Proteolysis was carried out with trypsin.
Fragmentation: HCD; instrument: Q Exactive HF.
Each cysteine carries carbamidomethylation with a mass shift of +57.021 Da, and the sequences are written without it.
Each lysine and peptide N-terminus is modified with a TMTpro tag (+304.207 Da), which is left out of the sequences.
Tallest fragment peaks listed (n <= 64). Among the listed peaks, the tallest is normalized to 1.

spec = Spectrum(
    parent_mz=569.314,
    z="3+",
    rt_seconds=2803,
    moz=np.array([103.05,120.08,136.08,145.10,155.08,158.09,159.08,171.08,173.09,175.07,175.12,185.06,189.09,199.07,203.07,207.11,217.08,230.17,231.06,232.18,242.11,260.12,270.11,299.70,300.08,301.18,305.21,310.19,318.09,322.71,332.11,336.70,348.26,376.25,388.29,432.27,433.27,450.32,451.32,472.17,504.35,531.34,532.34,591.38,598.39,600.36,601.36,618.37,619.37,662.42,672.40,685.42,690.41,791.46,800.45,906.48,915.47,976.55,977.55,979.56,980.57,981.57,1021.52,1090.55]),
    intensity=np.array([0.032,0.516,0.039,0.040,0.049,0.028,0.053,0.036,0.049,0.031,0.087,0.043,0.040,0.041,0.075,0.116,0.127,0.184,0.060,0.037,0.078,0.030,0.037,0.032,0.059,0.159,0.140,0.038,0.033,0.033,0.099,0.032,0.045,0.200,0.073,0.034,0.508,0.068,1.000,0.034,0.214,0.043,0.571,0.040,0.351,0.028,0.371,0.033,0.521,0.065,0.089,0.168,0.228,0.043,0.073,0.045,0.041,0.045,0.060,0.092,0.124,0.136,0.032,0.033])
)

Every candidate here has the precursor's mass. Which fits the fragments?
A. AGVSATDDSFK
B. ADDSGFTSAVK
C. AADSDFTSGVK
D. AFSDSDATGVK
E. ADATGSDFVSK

Answer: A, AGVSATDDSFK.

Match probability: 99%
Annotation:
120.08: F immonium
145.10: int(AT-CO)
155.08: int(AT-H2O)
159.08: int(SA)
173.09: int(AT)
175.07: int(DS-CO)
185.06: int(DS-H2O)
189.09: int(TD-CO)
199.07: int(TD-H2O)
203.07: int(DS)
217.08: int(TD)
231.06: int(DD)
242.11: int(SAT-H2O)
260.12: int(SAT)
299.70: y2++
300.08: int(DDS-H2O)
305.21: whole tag
318.09: int(DDS)
332.11: int(TDD)
348.26: a1+
376.25: b1+
433.27: b2+
451.32: y1+
504.35: a3+
532.34: b3+
591.38: a4+
598.39: y2+
601.36: b4-H2O+
619.37: b4+
662.42: a5+
672.40: b5-H2O+
685.42: y3+
690.41: b5+
791.46: b6+
800.45: y4+
906.48: b7+
915.47: y5+
1021.52: b8+